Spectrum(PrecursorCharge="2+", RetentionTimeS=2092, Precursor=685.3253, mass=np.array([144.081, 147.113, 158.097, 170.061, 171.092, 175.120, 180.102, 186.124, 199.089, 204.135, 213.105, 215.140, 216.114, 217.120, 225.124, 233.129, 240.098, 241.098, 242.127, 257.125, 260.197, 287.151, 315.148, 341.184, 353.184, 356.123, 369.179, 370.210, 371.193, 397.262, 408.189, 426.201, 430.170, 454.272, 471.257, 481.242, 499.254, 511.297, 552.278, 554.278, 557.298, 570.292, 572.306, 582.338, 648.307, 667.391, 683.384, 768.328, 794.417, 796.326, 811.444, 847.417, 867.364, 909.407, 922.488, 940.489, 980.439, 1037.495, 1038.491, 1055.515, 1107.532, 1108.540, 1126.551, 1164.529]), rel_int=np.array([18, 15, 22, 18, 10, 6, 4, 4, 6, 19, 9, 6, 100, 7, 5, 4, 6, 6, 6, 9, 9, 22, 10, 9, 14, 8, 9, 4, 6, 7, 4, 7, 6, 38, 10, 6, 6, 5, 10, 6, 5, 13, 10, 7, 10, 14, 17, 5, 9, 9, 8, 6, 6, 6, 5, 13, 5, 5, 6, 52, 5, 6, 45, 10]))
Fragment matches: 147.113 -> y1 +K | 260.197 -> y2 +I | 397.262 -> y3 +H | 454.272 -> y4 +G | 582.338 -> y5 +Q | 683.384 -> y6 +T | 811.444 -> y7 +Q | 940.489 -> y8 +E | 1055.515 -> y9 +D | 1126.551 -> y10 +A | 315.148 -> b2 +[+57.0215]-WA | 430.170 -> b3 +D | 794.417 -> y7-NH3 | 922.488 -> y8-H2O | 1037.495 -> y9-H2O | 1038.491 -> y9-NH3 | 1108.540 -> y10-H2O | 216.114 -> a1 | 287.151 -> a2 | 217.120 -> a1 isotope
Likeliest peptide: [+57.0215]-WADEQTQGHIK - 80%
Measured neutral mass: 1368.636 Da

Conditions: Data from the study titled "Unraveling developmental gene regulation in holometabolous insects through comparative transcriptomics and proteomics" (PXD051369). The sample comes from Bombyx mori. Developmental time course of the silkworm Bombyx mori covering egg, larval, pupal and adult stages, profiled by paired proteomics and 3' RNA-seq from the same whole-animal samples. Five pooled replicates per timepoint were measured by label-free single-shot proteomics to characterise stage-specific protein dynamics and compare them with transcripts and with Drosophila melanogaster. Experimental condition: material: whole animal; time: pupa, day 3 post-pupation; stage: pupa. Proteins were proteolysed with trypsin. Tandem mass spectra were obtained on Orbitrap Exploris 480 by means of HCD fragmentation.